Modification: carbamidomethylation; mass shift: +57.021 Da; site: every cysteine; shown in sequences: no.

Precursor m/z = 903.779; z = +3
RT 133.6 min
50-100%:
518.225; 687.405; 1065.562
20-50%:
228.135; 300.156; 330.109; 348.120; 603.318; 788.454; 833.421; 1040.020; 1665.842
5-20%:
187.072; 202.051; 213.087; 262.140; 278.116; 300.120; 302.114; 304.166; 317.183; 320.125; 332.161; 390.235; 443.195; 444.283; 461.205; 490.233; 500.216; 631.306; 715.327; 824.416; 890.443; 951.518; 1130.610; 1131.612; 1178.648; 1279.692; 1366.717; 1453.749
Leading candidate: GLEW[Dioxidation]IGEINPDSSTINYTPSLKDK
Probability: 0.90
Alternative assignments: n/a
Mods: dioxidation on W4
Chemical formula: C119H185N29O43
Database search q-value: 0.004
Neutral mass: 2708.315 Da
Identified fragments: y6 (687.41), b4 (518.23), y9 (1065.56), y15²⁺ (833.42), b3 (300.16), internal-EW[Dioxidation] (348.12), y7 (788.45), y15 (1665.84), internal-IN (228.14), y19²⁺ (1040.02), a5 (603.32), internal-EW[Dioxidation]-H2O (330.11), y8 (951.52), y16²⁺ (890.44), internal-PD (213.09), internal-NY (278.12), internal-PDS (300.12), internal-W[Dioxidation]I-CO (304.17), internal-GE (187.07), y11 (1279.69), y10 (1178.65), y3 (390.24), b4-H2O (500.22), y15-H2O²⁺ (824.42), internal-LEW[Dioxidation]-H2O (443.20), y13 (1453.75), y12 (1366.72), internal-LEW[Dioxidation] (461.21), internal-W[Dioxidation]I (332.16), internal-EW[Dioxidation]-CO (320.13), b5 (631.31), y2 (262.14), a4 (490.23)

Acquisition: Protein cleavage by trypsin. Instrument used: Q Exactive HF. Fragmentation used: HCD.